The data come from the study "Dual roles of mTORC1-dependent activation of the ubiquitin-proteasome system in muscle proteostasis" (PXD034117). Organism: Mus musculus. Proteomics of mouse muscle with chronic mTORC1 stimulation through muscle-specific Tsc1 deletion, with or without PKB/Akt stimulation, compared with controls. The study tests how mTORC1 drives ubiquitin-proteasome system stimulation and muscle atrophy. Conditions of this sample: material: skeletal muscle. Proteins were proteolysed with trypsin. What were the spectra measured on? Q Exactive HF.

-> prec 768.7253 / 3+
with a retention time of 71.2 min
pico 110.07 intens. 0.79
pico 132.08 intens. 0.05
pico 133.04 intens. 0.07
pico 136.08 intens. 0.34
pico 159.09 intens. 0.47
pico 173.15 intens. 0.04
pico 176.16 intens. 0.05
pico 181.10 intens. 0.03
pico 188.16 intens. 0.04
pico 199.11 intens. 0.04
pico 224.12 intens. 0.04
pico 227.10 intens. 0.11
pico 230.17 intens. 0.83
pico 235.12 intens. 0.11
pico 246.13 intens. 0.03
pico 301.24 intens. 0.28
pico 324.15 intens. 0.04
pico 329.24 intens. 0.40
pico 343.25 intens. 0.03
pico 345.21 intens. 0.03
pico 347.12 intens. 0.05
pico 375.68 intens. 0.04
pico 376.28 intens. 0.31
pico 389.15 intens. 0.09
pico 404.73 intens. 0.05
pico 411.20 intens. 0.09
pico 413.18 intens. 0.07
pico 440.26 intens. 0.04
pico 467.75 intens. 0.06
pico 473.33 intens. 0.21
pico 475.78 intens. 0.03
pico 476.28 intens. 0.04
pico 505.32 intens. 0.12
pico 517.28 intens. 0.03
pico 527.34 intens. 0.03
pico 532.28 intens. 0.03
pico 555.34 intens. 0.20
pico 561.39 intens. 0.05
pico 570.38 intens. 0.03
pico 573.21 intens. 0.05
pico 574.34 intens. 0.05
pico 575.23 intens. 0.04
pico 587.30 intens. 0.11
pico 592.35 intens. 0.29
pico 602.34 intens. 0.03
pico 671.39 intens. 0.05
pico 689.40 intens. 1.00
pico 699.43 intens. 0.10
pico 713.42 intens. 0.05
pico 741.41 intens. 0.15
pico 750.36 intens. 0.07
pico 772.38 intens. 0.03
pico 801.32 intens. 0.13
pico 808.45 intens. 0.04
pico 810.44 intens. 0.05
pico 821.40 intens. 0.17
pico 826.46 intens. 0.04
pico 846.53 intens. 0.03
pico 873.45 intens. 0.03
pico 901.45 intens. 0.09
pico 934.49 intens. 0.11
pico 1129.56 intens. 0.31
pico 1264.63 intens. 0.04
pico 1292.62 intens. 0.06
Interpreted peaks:
- 110.07: Imm-H
- 133.04: Imm-C(cam)
- 136.08: Imm-Y
- 159.09: Imm-W
- 199.11: int. PE-28
- 227.10: int. PE
- 230.17: cleaved tag
- 235.12: int. HP
- 301.24: a1
- 324.15: int. WH
- 329.24: b1
- 345.21: y4^2
- 347.12: int. WC[Carbamidomethyl]
- 376.28: y1
- 389.15: int. C[Carbamidomethyl]LD
- 404.73: y5-18^2
- 413.18: int. PEW
- 505.32: y2
- 527.34: a3
- 555.34: b3
- 573.21: int. PEWC[Carbamidomethyl]
- 574.34: y3-18
- 575.23: int. WC[Carbamidomethyl]LD
- 592.35: y3
- 671.39: y4-18
- 689.40: y4
- 713.42: a4
- 741.41: b4
- 801.32: int. PEWC[Carbamidomethyl]LD
- 808.45: y5-18
- 826.46: y5
- 873.45: a5
- 901.45: b5
- 1129.56: b7
- 1264.63: a8
- 1292.62: b8
Sequence: [TMT6plex]-VPEWC[Carbamidomethyl]LDYWHPSEK[TMT6plex] (99%)
PTMs: a TMT 6/10/11-plex tag on the N-terminus, carbamidomethylation on C5 and a TMT 6/10/11-plex tag on K14 | Monoisotopic mass: 2303.1451 Da | Matched intensity: 81% | Cleavages seen: 11 of 13 | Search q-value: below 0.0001 | Source protein: NADH dehydrogenase [ubiquinone] 1 beta subcomplex subunit 9 (Ndufb9, Q9CQJ8) | Location: 99-112 | Precursor neutral mass: 2303.154 Da